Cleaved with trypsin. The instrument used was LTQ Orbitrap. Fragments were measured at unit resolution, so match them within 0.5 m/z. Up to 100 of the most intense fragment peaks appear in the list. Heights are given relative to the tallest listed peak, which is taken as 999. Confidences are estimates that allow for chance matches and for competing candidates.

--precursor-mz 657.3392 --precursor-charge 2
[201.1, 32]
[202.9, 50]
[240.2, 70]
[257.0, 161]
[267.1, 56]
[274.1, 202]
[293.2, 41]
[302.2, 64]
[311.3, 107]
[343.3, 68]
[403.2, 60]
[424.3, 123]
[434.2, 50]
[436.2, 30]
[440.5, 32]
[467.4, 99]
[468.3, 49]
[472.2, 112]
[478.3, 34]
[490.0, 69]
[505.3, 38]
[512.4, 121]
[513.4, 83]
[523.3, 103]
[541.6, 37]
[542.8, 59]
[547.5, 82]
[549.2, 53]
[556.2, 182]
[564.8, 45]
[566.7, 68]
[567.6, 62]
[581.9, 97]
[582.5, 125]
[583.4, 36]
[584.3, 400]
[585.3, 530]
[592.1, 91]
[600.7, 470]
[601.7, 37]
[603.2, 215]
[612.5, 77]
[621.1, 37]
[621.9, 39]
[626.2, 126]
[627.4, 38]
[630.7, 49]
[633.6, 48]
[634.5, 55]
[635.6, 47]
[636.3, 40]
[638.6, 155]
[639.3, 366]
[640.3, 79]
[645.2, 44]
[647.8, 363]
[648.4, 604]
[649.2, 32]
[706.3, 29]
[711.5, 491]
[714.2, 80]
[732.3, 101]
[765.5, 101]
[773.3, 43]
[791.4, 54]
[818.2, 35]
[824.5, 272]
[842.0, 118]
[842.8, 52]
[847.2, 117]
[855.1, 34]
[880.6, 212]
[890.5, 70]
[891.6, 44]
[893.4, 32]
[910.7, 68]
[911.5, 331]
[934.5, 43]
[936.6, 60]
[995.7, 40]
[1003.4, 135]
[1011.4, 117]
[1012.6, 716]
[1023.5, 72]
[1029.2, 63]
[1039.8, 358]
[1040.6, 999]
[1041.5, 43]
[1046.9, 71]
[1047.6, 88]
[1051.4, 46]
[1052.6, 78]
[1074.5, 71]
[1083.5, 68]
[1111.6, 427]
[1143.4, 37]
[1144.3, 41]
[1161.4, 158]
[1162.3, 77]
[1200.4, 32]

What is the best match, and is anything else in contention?
AMVTSLEDSLNK[Label:13C(6)] (0.99)

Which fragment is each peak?
mz,ion
267.1,y2
274.1,a3
302.2,b3
403.2,b4
467.4,y4
472.2,b5-H2O
547.5,y10-H2O²⁺
556.2,y10²⁺
582.5,y5
583.4,y5 isotope
585.3,b6-H2O
603.2,b6
648.4,precursor-H2O²⁺
711.5,y6
732.3,b7
824.5,y7
847.2,b8
893.4,y8-H2O
911.5,y8
934.5,b9
1012.6,y9
1047.6,b10
1111.6,y10
1161.4,b11
1162.3,b11 isotope

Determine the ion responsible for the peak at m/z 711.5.
m/z 711.5 is assigned as y6, that is, the last 6 residues (EDSLNK), charge 1+.

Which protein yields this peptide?
Nucleoprotein TPR (Tpr, F6ZDS4), residues 1041 to 1052.

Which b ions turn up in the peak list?
b3, b4, b6, b7, b8, b9, b10 and b11.

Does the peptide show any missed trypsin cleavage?
No site was missed.